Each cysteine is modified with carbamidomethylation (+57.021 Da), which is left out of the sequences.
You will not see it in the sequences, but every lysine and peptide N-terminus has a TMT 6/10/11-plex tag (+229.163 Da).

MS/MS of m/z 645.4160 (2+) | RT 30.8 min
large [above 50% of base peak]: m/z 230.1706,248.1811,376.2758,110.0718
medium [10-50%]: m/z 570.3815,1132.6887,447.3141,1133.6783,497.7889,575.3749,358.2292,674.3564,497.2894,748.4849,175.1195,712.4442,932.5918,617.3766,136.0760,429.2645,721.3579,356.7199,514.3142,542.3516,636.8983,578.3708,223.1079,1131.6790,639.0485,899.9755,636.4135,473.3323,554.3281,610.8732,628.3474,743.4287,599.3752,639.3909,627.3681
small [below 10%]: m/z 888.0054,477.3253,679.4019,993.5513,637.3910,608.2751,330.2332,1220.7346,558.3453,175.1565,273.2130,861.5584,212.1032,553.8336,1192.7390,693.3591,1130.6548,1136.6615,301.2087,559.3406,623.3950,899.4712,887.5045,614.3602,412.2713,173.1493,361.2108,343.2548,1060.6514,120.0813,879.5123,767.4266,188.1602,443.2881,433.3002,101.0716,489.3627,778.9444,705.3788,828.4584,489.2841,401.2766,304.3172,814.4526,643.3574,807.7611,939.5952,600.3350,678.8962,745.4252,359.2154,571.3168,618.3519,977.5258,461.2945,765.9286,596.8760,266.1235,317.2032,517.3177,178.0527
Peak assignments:
- immonium Q, 101.0716
- intact tag, 230.1706
- a1, 330.2332
- b1, 358.2292
- y1, 376.2758
- a2, 401.2766
- b2, 429.2645
- y2, 477.3253
- b3, 542.3516
- y3, 578.3708
- b4, 599.3752
- prec-H2O++, 636.4135
- prec-NH3++, 636.8983
- b5, 712.4442
- y5, 748.4849
- y6, 861.5584
- y7, 932.5918
Top candidate: QALGITTK
Confidence in the match: high
Other candidates: nothing close
Formula: C52[13C]8H106N12[15N]2O16
Calculated mass: 1288.8120 Da
Error: +4.2 ppm
Explained intensity: 28%
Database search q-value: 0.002
Protein: Large ribosomal subunit protein uL10 (Rplp0, P19945)
Location: 139-146
Protein's organism: Rattus norvegicus
Measured neutral mass: 1288.817 Da
Termini: one end was not made by the enzyme
Order not shown by the fragments: none

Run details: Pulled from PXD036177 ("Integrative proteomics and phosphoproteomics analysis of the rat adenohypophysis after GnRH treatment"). The sample originates from Rattus norvegicus. Conditions of this sample: material: adenohypophysis; multiplexed conditions: negative control and GnRH (gonadorelin) treated. enzyme=trypsin. Instrument used: Q Exactive HF. Fragmentation used: HCD.